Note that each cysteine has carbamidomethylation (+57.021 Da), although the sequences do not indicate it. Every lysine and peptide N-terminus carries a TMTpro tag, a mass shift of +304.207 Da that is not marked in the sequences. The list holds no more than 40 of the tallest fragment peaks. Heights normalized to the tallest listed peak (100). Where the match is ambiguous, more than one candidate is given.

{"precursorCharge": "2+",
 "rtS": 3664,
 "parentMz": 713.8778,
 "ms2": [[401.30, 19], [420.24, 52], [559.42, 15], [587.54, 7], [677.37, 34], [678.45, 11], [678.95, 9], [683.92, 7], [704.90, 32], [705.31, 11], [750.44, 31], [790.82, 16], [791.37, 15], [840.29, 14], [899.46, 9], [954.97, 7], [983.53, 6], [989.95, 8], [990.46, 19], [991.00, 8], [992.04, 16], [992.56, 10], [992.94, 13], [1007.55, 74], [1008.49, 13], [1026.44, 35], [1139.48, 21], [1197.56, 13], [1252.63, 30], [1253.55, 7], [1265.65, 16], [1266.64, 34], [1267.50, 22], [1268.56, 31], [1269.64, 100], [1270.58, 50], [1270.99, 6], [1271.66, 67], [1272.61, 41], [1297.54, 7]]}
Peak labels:
m/z 401.30: y3 +LLR
m/z 587.54: y5 +GE
m/z 750.44: y6 +Y
m/z 1007.55: y8 +QE
m/z 420.24: b1 +D
m/z 677.37: b3 +QE
m/z 840.29: b4 +Y
m/z 1026.44: b6 +GE
m/z 1139.48: b7 +L
m/z 1252.63: b8 +L
m/z 990.46: y8-17
m/z 704.90: parent-18^2
m/z 678.45: b3+i
m/z 1253.55: b8+i
Interpretation: DQEYGELLR
Confidence: 99%
Elemental formula: C56[13C]7H100N14[15N]2O21 | Calculated monoisotopic mass: 1425.7424 Da | Error: -1.0 ppm | Bonds covered: 6 of 8 | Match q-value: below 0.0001 | Protein: Uncharacterized protein (KY5_1144c, A0A291Q3H6) | Protein positions: 51-59 | Species: Streptomyces formicae | Neutral mass: 1425.741 Da

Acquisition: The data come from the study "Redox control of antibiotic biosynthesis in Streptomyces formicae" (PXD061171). organism=Streptomyces formicae. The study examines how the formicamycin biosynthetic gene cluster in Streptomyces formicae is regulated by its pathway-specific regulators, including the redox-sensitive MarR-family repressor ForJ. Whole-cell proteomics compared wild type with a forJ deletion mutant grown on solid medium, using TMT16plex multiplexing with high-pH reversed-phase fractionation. Conditions of this sample: material: whole-cell biomass; medium: SFM agar; time: 5 days growth. Protease for the digest: trypsin. For these measurements the instrument was Orbitrap Eclipse and fragmentation was done by CID. The fragment scans are low resolution (about ±0.5 m/z).